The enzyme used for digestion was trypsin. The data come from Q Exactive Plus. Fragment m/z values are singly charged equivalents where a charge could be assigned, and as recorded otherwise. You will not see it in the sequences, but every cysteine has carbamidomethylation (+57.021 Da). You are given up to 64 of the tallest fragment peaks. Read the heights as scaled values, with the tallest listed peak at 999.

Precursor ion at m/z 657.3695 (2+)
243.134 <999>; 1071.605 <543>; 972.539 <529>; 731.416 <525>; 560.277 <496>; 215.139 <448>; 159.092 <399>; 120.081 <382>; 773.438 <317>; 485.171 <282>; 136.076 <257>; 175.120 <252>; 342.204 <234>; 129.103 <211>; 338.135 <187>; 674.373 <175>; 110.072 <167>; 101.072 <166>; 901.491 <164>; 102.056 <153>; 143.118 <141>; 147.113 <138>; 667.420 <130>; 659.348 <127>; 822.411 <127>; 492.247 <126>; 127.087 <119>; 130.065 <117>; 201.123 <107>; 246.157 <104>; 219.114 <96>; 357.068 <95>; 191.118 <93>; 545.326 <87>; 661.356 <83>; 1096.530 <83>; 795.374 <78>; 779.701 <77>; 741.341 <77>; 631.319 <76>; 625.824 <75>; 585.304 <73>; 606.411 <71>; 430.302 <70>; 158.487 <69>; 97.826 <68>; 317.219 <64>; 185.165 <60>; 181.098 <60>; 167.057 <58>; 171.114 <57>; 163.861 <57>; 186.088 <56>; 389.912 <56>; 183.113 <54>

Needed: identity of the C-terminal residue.
Lysine (K).

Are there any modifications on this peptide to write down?
No, nothing to report.

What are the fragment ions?
147.113 = y1 +K; 317.219 = y3 +VA; 430.302 = y4 +I; 545.326 = y5 +D; 674.373 = y6 +E; 773.438 = y7 +V; 901.491 = y8 +Q; 972.539 = y9 +A; 1071.605 = y10 +V; 243.134 = b2 +IE; 342.204 = b3 +V; 129.103 = y1-H2O; 201.123 = y2-NH3; 215.139 = a2; 101.072 = imm(Q); 102.056 = imm(E)

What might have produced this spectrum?
IEVAQVEDIVAK, probability 0.99

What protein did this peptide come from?
ATP-dependent Clp protease ATP-binding subunit ClpA (clpA, A0A069QAD0), residues 426 to 437; the same sequence is also encoded elsewhere (other genes: 2).